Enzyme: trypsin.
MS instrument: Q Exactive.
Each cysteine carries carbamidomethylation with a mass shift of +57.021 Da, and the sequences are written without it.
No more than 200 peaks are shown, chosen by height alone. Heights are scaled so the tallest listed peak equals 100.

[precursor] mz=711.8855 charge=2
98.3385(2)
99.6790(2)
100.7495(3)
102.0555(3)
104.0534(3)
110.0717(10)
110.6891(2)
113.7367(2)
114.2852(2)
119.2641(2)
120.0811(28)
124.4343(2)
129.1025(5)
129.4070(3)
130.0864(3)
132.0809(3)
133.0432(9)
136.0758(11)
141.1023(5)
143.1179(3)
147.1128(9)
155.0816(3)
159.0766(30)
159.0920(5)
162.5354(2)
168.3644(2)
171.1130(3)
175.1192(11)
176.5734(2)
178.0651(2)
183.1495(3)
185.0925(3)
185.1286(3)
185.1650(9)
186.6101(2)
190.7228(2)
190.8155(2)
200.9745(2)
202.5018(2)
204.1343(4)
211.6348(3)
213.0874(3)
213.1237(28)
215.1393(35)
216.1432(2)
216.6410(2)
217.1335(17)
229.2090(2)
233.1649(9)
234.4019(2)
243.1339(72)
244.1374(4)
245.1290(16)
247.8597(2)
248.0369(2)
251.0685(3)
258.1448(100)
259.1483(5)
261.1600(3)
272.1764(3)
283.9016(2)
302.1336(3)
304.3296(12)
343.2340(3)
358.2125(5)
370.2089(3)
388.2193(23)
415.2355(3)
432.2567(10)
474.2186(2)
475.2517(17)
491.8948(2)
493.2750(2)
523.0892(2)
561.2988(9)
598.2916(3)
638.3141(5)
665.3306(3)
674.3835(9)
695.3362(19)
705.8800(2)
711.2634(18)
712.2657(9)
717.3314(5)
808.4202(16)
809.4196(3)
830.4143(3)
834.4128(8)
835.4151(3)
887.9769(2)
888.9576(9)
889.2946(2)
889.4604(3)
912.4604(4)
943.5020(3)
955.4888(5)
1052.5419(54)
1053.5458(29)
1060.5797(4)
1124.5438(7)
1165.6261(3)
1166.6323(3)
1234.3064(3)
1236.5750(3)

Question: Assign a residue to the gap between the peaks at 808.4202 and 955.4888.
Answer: The gap amounts to 147.0686; the matching residue is phenylalanine (F) at residue mass 147.0684.

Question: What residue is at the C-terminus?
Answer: K, that is, lysine.

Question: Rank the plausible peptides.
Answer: SAVLPFLGYSPSGK
Probability: 99%

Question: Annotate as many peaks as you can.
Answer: b3 (258.14); y10 (1052.54); b2 (159.08); y10 M+1 (1053.55); immonium F (120.08); y4 (388.22); y7 (695.34); y5 (475.25); PF-28 internal (217.13); y8 (808.42); PF internal (245.13); immonium Y (136.08); y1 (147.11); FL-28 internal (233.16); y6 (638.31); y1-18 (129.10); b3 M+1 (259.15); y9 (955.49); LPF internal (358.21); y2 (204.13); y4-18 (370.21); AV-28 internal (143.12); PFLG internal (415.24); AV internal (171.11); FL internal (261.16); y1-17 (130.09); PFLGYS internal (665.33); SP internal (185.09); y11 (1165.63); y11 M+1 (1166.63); y8 M+1 (809.42)